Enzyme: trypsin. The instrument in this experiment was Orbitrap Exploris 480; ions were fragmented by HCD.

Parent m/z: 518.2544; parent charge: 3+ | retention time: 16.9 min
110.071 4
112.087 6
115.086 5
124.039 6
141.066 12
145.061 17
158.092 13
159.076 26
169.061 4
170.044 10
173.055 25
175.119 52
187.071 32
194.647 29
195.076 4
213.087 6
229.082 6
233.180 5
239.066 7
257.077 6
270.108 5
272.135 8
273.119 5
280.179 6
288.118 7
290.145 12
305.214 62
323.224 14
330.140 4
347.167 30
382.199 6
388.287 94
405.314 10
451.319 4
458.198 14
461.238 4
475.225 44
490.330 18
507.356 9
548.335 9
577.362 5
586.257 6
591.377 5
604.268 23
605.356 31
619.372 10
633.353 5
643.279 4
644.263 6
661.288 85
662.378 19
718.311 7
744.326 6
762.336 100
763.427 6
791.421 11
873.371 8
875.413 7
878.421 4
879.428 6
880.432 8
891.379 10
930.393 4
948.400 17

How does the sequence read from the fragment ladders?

The 3+ precursor at m/z 518.2544 corresponds to a neutral mass of 1551.741 Da.

y series, read from the C-terminus, starting from water plus a proton (19.018):
y1 175.119: +156.101 = R
y2 290.145: +115.026 = D
y3 347.167: +57.022 = G
y4 475.225: +128.058 = Q
y5 604.268: +129.043 = E
y6 661.288: +57.020 = G
y7 762.336: +101.048 = T
y8 891.379: +129.043 = E
y9 948.400: +57.021 = G
Subtract the last y ion from the whole peptide (MH+): 604.35 = a gap (residues unknown)

Take a proton (1.007) as the start and read the b series from the N-terminus:
b2 173.055: +172.048 = possibly D + G (order not shown)
b3 605.356: +432.301 = K(+304.21)
b4 662.378: +57.022 = G
b5 791.421: +129.043 = E

Result: (172.048 Da)K[+304.2071]GETGEQGDR, incomplete where a mass is shown.

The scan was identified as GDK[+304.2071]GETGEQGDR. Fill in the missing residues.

- GD: calculated 172.048, observed 172.048
Calculated mass 1551.745 Da; observed 1551.741 Da.

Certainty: 99%
Fragment ions:
m/z 112.087: imm(R-NH3)
m/z 141.066: int. TG-H2O
m/z 145.061: a2
m/z 158.092: y1-NH3
m/z 159.076: int. TG
m/z 169.061: int. GE-H2O
m/z 173.055: b2
m/z 175.119: y1
m/z 187.071: int. GE
m/z 270.108: int. GET-H2O
m/z 272.135: y2-H2O
m/z 273.119: y2-NH3
m/z 288.118: int. GET
m/z 290.145: y2
m/z 305.214: whole tag
m/z 330.140: y3-NH3
m/z 347.167: y3
m/z 458.198: y4-NH3
m/z 475.225: y4
m/z 490.330: int. K[+304.2071]G
m/z 548.335: int. DK[+304.2071]
m/z 577.362: a3
m/z 586.257: y5-H2O
m/z 604.268: y5
m/z 605.356: b3
m/z 619.372: int. K[+304.2071]GE
m/z 643.279: y6-H2O
m/z 644.263: y6-NH3
m/z 661.288: y6
m/z 662.378: b4
m/z 744.326: y7-H2O
m/z 762.336: y7
m/z 763.427: a5
m/z 791.421: b5
m/z 873.371: y8-H2O
m/z 891.379: y8
m/z 930.393: y9-H2O
m/z 948.400: y9